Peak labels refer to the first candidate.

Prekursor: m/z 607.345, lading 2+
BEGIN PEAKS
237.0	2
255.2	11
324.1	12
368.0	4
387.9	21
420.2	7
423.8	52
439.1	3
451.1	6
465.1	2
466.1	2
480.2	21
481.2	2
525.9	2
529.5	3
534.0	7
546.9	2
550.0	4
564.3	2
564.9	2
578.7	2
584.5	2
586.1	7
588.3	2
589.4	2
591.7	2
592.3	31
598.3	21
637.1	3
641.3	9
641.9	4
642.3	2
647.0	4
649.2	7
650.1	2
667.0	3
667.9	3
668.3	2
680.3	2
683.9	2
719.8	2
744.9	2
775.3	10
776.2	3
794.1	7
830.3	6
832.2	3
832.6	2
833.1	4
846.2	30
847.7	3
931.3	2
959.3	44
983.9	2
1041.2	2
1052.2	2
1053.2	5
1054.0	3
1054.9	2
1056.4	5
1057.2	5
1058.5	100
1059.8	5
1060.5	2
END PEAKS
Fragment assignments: 255.2 = y2, 368.0 = y3, 439.1 = y4, 794.1 = y7, 420.2 = b1, 534.0 = b2, 647.0 = b3, 775.3 = b4, 846.2 = b5, 959.3 = b6, 1058.5 = b7, 550.0 = y5-NH3, 598.3 = parent-H2O²⁺, 776.2 = b4 isotope
Candidates:
- [+304.2071]-DNLQALVH (99%)
Elemental formula: C47[13C]7H89N13[15N]2O16; Monoisotopic mass: 1212.6787 Da; Explained intensity: 48%; Backbone bonds with an ion: 7 of 7; Protein's organism: Bacillus phage; Order taken from the database: none

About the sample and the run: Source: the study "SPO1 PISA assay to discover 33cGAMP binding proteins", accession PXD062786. Organism of origin: Bacillus phage SPO1. Sample conditions: material: phage-infected cell lysate; extract: soluble protein after heat treatment (PISA); multiplexed conditions: buffer control, 3′3′-cGAMP 200 µM, 3′3′-cGG 200 µM; heat gradient 48–58 °C. Proteins were digested with trypsin. The spectra come from Orbitrap Eclipse, and fragmentation was by CID. Fragments were measured at unit resolution, so match them within 0.5 m/z.